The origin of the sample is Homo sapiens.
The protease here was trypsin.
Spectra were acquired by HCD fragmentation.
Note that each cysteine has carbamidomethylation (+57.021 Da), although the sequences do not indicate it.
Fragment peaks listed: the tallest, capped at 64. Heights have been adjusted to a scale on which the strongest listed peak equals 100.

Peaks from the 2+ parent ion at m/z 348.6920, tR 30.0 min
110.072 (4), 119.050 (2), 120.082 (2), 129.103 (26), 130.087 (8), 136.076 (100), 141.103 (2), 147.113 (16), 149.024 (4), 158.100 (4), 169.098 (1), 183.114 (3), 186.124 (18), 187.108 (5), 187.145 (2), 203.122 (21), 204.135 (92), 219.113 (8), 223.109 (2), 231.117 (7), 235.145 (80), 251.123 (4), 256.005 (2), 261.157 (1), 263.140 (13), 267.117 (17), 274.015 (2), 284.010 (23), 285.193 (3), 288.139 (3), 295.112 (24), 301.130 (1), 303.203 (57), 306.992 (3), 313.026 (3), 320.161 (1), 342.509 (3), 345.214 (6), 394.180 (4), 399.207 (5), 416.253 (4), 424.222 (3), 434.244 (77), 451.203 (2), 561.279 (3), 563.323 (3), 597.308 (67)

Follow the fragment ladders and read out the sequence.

With m/z 348.6920 and charge 2+, the precursor has a neutral mass of 695.369 Da.

The y ladder begins at 19.018 (water plus a proton) and is read from the C-terminus:
y1 147.113: +128.095 = K
y2 204.135: +57.022 = G
y3 303.203: +99.068 = V
y4 434.244: +131.041 = M
y5 597.308: +163.064 = Y
Mass difference, last y ion to MH+: 99.07 = V

Start at 1.007 (a proton) and follow the b series from the N-terminus:
b2 263.140: +262.133 = a gap that may be V + Y (this step gives no order)
b3 394.180: +131.040 = M
Subtracting water and the last b ion from MH+: 284.19 = a gap that may be K + R (this step gives no order)

Peptide match VYMVGK; calc. mass 695.368 Da.

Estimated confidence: firm
Explained peaks:
147.113,y1
204.135,y2
303.203,y3
434.244,y4
597.308,y5
263.140,b2
394.180,b3
129.103,y1-H2O
130.087,y1-NH3
186.124,y2-H2O
187.108,y2-NH3
285.193,y3-H2O
235.145,a2
203.122,internal-MV-CO
231.117,internal-MV
267.117,internal-YM-CO
288.139,internal-MVG
295.112,internal-YM
451.203,internal-YMVG
136.076,imm Y